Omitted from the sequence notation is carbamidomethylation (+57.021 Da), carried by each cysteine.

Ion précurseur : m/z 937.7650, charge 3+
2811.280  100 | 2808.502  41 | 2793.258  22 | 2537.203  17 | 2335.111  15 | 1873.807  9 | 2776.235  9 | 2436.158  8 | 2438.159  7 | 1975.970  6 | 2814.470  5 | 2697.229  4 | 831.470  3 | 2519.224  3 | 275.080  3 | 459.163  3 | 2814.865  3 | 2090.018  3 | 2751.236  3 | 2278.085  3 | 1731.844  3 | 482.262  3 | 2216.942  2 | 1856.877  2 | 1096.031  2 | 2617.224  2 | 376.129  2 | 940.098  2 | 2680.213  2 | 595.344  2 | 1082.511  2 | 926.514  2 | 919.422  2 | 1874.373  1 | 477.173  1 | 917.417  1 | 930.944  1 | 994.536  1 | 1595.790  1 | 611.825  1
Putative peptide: NCTTGSTNPFHWGEVEYHVISTFK
How sure: firm, 99%
Other contenders: none
Formula: C126H179N33O39S | Calculated mass: 2810.2759 Da | Bond coverage: 14 of 23 | Protein: Fatty acyl-CoA reductase 1 (Far1, Q922J9) | Position in protein: 304-327 | Protein's organism: Mus musculus | Neutral mass: 2810.273 Da | Peptide ends: one end was not made by the enzyme | Order taken from the database: P9-F10, H11-E14, V15-E16, H18-V19, S21-K24
Annotation: {"b2": 275.080, "b3": 376.129, "b4-H2O": 459.163, "b4": 477.173, "y4": 482.262, "y5": 595.344, "y10²⁺": 611.825, "y7": 831.470, "y8": 994.536, "y18²⁺": 1096.031, "y14": 1731.844, "y16": 1975.970, "y17": 2090.018, "b19": 2216.942, "y19": 2278.085, "y20": 2335.111, "y21": 2436.158, "y22": 2537.203, "y23-NH3": 2680.213, "y23": 2697.229, "p": 2811.280}

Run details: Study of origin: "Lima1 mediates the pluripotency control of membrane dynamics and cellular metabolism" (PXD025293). Derived from Mus musculus. Sample details: treatment: proximity-dependent biotinylation of Lima1 interactors; extract: anti-biotin antibody enrichment of biotinylated peptides. The enzyme used for digestion was trypsin. Data were collected on timsTOF Pro. Note that fragments of known charge are reported as if singly charged.